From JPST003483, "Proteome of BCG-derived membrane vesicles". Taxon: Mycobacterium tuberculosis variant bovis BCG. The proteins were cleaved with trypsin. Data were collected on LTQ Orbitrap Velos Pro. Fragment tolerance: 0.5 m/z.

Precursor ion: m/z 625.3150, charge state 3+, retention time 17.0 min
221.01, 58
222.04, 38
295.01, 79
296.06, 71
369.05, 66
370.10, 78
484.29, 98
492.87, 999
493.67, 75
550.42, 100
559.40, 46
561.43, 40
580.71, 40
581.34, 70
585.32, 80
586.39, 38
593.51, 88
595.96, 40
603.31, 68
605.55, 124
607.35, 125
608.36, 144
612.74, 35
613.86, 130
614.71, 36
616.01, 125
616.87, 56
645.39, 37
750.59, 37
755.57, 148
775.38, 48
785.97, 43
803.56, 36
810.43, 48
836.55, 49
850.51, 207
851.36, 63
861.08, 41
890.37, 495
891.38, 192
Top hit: HARPPSEDNREPIAER [0.99]
Mods: none | Chemical formula: C77H124N28O27 | Theoretical neutral mass: 1872.9191 Da | Error: +2.2 ppm | Bonds covered: 9 of 15 | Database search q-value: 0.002 | Neutral mass: 1872.923 Da
Explained peaks: 492.87 is y8 2+; 550.42 is y9 2+; 559.40 is b5; 580.71 is b10 2+; 585.32 is y5; 586.39 is y5 13C; 645.39 is b11 2+; 750.59 is b13 2+; 755.57 is y13 2+; 775.38 is b7; 785.97 is b14 2+; 850.51 is b15 2+; 890.37 is b8; 891.38 is b8 13C